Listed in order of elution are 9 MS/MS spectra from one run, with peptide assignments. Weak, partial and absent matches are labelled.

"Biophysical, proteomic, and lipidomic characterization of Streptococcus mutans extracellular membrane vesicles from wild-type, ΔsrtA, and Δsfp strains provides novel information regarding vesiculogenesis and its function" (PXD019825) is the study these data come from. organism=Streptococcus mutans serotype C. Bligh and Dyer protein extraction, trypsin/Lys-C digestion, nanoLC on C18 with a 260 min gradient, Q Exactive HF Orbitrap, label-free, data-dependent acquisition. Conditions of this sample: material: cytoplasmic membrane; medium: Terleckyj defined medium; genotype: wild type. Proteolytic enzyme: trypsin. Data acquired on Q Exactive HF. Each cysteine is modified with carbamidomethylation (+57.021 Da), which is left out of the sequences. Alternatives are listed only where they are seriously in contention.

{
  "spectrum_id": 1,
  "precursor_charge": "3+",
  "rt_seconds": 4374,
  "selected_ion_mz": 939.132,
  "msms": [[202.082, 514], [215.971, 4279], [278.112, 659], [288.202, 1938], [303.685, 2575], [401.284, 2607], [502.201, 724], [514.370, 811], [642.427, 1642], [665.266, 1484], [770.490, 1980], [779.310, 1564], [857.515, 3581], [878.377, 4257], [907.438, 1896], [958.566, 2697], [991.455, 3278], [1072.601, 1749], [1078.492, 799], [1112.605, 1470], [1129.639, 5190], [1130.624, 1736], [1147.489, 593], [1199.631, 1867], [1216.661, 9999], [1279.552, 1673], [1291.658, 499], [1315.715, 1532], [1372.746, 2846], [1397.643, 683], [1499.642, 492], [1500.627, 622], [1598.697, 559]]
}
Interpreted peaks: {"288.202": "y2+ +IR", "401.284": "y3+ +L", "514.370": "y4+ +I", "642.427": "y5+ +Q", "770.490": "y6+ +Q", "857.515": "y7+ +S", "958.566": "y8+ +T", "1072.601": "y9+ +N", "1129.639": "y10+ +G", "1216.661": "y11+ +S", "1315.715": "y12+ +V", "1372.746": "y13+ +G", "202.082": "b2+ +SN", "502.201": "b4+ +YH", "665.266": "b5+ +Y", "779.310": "b6+ +N", "878.377": "b7+ +V", "991.455": "b8+ +L", "1078.492": "b9+ +S", "1279.552": "b11+ +SN", "1499.642": "b13+ +YG", "1598.697": "b14+ +V", "1112.605": "y10-NH3+", "1199.631": "y11-NH3+", "278.112": "internal-NY"}
Assignment: SNYHYNVLSSNYGVSGNTSQQILIR with an M+1 precursor (0.99)
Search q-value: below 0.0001; Protein's organism: Streptococcus mutans

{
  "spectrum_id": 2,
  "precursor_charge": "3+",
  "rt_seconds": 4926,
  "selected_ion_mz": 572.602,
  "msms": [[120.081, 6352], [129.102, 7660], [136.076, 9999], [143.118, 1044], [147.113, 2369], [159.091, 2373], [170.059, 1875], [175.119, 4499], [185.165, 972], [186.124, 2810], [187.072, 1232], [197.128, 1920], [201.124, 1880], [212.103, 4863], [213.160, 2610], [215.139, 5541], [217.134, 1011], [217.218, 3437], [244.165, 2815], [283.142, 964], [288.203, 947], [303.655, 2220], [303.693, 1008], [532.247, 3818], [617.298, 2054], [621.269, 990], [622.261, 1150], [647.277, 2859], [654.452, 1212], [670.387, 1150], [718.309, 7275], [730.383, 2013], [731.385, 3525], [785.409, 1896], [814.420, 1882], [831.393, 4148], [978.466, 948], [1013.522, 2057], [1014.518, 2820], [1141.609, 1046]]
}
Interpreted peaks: {"175.119": "y1+ +R", "532.247": "y4+ +NQD", "647.277": "y5+ +D", "718.309": "y6+ +A", "831.393": "y7+ +L", "978.466": "y8+ +F", "621.269": "b5-H2O+", "120.081": "F immonium", "136.076": "Y immonium"}
Assignment: QAEFYPFLADNQDR with an M+2 precursor (0.90)
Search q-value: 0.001; Protein's organism: Streptococcus mutans

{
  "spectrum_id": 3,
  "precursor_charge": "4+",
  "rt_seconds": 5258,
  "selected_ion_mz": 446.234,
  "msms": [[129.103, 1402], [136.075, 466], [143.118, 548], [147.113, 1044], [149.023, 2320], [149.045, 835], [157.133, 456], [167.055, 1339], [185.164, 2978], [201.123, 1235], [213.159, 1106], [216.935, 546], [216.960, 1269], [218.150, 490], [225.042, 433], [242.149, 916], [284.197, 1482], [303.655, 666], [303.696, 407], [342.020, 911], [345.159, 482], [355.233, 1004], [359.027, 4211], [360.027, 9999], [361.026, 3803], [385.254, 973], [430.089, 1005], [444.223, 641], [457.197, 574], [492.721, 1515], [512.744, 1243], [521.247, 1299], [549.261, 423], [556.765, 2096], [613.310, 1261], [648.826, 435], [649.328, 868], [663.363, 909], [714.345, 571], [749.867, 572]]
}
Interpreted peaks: {"147.113": "y1+ +K", "218.150": "y2+ +A", "521.247": "y10++", "556.765": "y11++ +A", "613.310": "y12++ +L", "648.826": "y13++ +A", "714.345": "y14++ +M", "749.867": "y15++ +A", "213.159": "b2+ +IV", "284.197": "b3+ +A", "355.233": "b4+ +A", "129.103": "y1-H2O+", "201.123": "y2-NH3+", "185.164": "a2+", "242.149": "internal-VAA", "345.159": "internal-AAMA"}
Assignment: IVAAMALAGSEASLQLAK and a calcium ion in place of two protons (+37.947 Da), position not fixed by the fragments (0.90)
Protein's organism: Streptococcus mutans

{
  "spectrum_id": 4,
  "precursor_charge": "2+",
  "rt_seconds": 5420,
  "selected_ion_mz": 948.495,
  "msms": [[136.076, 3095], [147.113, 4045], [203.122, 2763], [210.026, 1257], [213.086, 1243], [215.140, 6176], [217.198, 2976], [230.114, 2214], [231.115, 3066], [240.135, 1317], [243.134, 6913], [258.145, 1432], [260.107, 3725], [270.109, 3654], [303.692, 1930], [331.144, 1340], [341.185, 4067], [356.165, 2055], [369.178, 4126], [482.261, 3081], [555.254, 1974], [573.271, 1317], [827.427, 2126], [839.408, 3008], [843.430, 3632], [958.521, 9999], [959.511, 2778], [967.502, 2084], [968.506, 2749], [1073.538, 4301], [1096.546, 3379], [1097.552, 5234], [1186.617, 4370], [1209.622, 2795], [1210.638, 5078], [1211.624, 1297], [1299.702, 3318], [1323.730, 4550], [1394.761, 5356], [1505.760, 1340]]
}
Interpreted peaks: {"147.113": "y1+ +K", "839.408": "y7+", "967.502": "y8+ +K", "1096.546": "y9+ +E", "1209.622": "y10+ +I", "243.134": "b2+ +EL", "573.271": "b5+ +MQA", "258.145": "y2-H2O+", "356.165": "b3-H2O+", "555.254": "b5-H2O+", "215.140": "a2+", "331.144": "internal-MQA", "136.076": "Y immonium", "968.506": "y8+ 13C", "1097.552": "y9+ 13C"}
Assignment: ELMQALIEKGEYTLEK with an M+1 precursor (0.90)
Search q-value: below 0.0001; Protein's organism: Streptococcus mutans

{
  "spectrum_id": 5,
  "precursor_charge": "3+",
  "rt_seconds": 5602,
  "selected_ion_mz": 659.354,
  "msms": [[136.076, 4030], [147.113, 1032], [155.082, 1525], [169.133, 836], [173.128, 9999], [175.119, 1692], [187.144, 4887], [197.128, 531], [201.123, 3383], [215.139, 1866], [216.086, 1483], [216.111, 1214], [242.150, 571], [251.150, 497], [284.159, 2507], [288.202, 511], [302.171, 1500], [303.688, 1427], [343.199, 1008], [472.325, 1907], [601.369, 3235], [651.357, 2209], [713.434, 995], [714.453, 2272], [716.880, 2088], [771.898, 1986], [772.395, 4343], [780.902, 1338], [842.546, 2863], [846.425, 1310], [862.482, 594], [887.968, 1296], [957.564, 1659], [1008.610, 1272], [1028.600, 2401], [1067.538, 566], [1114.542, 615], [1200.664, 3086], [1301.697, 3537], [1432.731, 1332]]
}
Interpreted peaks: {"175.119": "y1+ +R", "288.202": "y2+ +I", "472.325": "y4+ +AL", "601.369": "y5+ +E", "714.453": "y6+ +I", "842.546": "y7+ +K", "957.564": "y8+ +D", "1028.600": "y9+ +A", "1200.664": "y11+ +GD", "1301.697": "y12+ +T", "651.357": "y12++", "1432.731": "y13+ +M", "716.880": "y13++", "780.902": "y14++ +Q", "887.968": "y16++ +TI", "201.123": "b2+ +SI", "302.171": "b3+ +T", "771.898": "y14-H2O++", "772.395": "y14-NH3++", "284.159": "b3-H2O+", "173.128": "a2+", "187.144": "internal-IT-CO", "197.128": "internal-IT-H2O", "215.139": "internal-IT", "242.150": "internal-IQ", "343.199": "internal-TIQ"}
Assignment: SITIQMTGDADKIEALIR with an M+1 precursor (0.99)
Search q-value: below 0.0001; Protein's organism: Streptococcus mutans

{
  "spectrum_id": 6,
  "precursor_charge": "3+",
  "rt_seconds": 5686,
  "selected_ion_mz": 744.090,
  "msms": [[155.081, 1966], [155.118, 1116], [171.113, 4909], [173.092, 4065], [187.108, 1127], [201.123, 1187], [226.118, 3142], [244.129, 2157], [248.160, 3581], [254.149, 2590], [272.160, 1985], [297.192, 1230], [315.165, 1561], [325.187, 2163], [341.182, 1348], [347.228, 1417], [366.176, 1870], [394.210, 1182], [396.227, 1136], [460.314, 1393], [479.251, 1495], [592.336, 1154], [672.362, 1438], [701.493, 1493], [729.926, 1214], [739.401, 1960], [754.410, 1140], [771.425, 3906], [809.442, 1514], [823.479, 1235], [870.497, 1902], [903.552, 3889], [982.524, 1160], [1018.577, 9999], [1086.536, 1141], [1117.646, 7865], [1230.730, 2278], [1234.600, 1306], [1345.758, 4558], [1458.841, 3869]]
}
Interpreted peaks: {"248.160": "y2+ +TK", "347.228": "y3+ +V", "460.314": "y4+ +L", "701.493": "y6+ +KL", "903.552": "y8+ +SD", "1018.577": "y9+ +N(deam)", "1117.646": "y10+ +V", "1230.730": "y11+ +I", "1345.758": "y12+ +D", "1458.841": "y13+ +L", "729.926": "y13++", "171.113": "b2+ +VA", "272.160": "b3+ +T", "254.149": "b3-H2O+", "325.187": "b4-H2O+", "396.227": "b5-H2O+", "754.410": "b9-H2O+", "982.524": "b11-H2O+", "155.081": "internal-AT-H2O", "173.092": "internal-AT", "187.108": "internal-SV", "201.123": "internal-VT", "244.129": "internal-DK", "315.165": "internal-ATAA"}
Assignment: VATAATASVLDIVN(deam)SDKLLVTK (0.99)
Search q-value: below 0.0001; Protein's organism: Streptococcus mutans

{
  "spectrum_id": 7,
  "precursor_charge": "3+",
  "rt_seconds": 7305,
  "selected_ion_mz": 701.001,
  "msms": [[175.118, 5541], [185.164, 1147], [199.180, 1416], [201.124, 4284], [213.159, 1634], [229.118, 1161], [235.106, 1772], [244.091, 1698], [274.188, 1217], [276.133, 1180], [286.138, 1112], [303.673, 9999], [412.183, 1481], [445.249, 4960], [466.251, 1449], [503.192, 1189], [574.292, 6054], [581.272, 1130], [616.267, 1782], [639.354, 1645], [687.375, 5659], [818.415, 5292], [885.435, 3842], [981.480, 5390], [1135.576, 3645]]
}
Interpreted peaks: {"175.118": "y1+ +R", "445.249": "y4+ +AQA", "574.292": "y5+ +E", "687.375": "y6+ +L", "818.415": "y7+ +M", "981.480": "y8+ +Y", "244.091": "b2+ +NE", "503.192": "b4+ +CV", "616.267": "b5+ +L", "185.164": "internal-VL-CO", "201.124": "internal-ID-CO", "213.159": "internal-VL", "229.118": "internal-ID", "276.133": "internal-FQ"}
Assignment: NECVLIDFQYMLEAQAR with an M+1 precursor (0.98)
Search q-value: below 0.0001; Protein's organism: Streptococcus mutans

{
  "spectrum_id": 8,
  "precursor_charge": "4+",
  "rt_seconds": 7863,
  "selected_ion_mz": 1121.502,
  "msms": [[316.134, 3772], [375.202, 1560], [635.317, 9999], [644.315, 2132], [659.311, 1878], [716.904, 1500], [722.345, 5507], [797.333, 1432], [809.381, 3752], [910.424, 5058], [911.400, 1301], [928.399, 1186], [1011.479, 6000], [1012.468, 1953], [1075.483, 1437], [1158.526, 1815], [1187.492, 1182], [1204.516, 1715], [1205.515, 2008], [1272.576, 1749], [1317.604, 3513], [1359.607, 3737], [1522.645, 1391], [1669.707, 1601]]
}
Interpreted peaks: {"375.202": "y4+", "635.317": "y6+ +PY", "722.345": "y7+ +S", "809.381": "y8+ +S", "910.424": "y9+ +T", "1011.479": "y10+ +T", "1158.526": "y11+ +F", "1272.576": "y12+ +N", "1359.607": "y13+ +S"}
Assignment: IQDTQN(deam)QNFEIVMSLWGGDYPEGSTFYSNFTTSSPYNGGK with an M+2 precursor (0.15) / IQDTQNQN(deam)FEIVMSLWGGDYPEGSTFYSNFTTSSPYNGGK with an M+2 precursor (0.15) / IQDTQNQNFEIVMSLWGGDYPEGSTFYSNFTTSSPYNGGK with an M+3 precursor (0.10) / something unlisted (0.60)

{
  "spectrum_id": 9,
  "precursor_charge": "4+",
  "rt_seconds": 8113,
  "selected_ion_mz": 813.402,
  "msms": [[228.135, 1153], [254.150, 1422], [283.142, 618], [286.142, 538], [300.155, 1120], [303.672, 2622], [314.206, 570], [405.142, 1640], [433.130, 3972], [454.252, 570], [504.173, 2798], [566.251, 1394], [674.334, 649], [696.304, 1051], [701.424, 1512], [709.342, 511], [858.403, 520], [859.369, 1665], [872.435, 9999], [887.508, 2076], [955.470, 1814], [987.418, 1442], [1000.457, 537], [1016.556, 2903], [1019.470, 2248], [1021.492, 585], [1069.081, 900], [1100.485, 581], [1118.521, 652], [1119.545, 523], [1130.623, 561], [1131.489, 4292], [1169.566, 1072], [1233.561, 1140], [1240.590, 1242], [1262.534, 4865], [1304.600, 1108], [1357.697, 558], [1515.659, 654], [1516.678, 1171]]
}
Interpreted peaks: {"454.252": "y4+", "674.334": "y6+ +GY", "872.435": "y8+ +PT", "1019.470": "y9+ +M(ox)", "1233.561": "y11+ +DV", "1304.600": "y12+ +A", "709.342": "y13++ +L", "858.403": "b8+", "1131.489": "b11+ +SEG", "1262.534": "b12+ +M", "955.470": "y9-CH4SO+", "1169.566": "y11-CH4SO+", "1515.659": "b15-H2O+", "283.142": "internal-PGQ", "300.155": "internal-LAD", "314.206": "internal-SLL", "405.142": "internal-SEGM"}
Assignment: IPGQPSDYSEGMIASLLALADVM(ox)PTGYHAAR with an M+3 precursor (0.90)
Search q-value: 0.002; Protein's organism: Streptococcus mutans